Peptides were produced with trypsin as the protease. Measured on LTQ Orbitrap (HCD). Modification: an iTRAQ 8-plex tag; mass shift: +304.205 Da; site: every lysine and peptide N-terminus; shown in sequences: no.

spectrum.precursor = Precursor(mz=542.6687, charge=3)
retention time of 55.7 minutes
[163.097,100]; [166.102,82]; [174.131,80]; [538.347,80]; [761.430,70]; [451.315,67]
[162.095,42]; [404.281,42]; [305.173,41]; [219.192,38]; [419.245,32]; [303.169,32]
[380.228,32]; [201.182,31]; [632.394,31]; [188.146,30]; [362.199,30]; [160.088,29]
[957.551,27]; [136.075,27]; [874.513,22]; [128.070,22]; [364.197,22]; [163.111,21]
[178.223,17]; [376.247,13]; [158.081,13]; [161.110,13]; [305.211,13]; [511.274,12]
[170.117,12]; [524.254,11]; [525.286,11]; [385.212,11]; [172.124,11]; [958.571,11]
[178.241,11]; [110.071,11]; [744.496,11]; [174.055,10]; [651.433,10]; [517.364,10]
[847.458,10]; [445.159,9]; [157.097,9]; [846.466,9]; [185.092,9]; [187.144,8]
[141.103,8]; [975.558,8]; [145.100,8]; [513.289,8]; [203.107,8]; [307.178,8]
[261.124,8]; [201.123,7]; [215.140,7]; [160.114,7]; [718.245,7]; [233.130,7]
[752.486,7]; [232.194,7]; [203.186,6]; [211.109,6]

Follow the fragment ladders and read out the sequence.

The neutral mass calculated from the precursor m/z 542.6687 and charge 3+ is 1624.984 Da.

Stepping through the y ions from the C-terminus, beginning from water plus a proton (19.018):
y1 451.315: +432.297 = K(+304.21)
y2 538.347: +87.032 = S
y3 651.433: +113.086 = L/I
y4 752.486: +101.053 = T
Beyond the last y ion, up to the whole peptide (MH+): 873.51 = an unread stretch

From a start of one proton (1.007), the b ions read from the N-terminal end:
b1 404.281: +403.274 = V with the terminal +304.21
b2 517.364: +113.083 = L/I
b3 632.394: +115.030 = D
b4 761.430: +129.036 = E
b5 874.513: +113.083 = L/I
b6 975.558: +101.045 = T
The whole peptide (MH+ - H2O) lies 632.42 above the last b ion, matching an unread stretch

So the match is VLDELTLSK, and its mass works out to 1624.986 Da. The mass differences alone cannot distinguish L from I.

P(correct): 99%
Interpreted peaks: [(305.211, "whole tag"), (404.281, "b1"), (451.315, "y1"), (517.364, "b2"), (538.347, "y2"), (632.394, "b3"), (651.433, "y3"), (752.486, "y4"), (761.430, "b4"), (874.513, "b5"), (957.551, "b6-18"), (975.558, "b6")]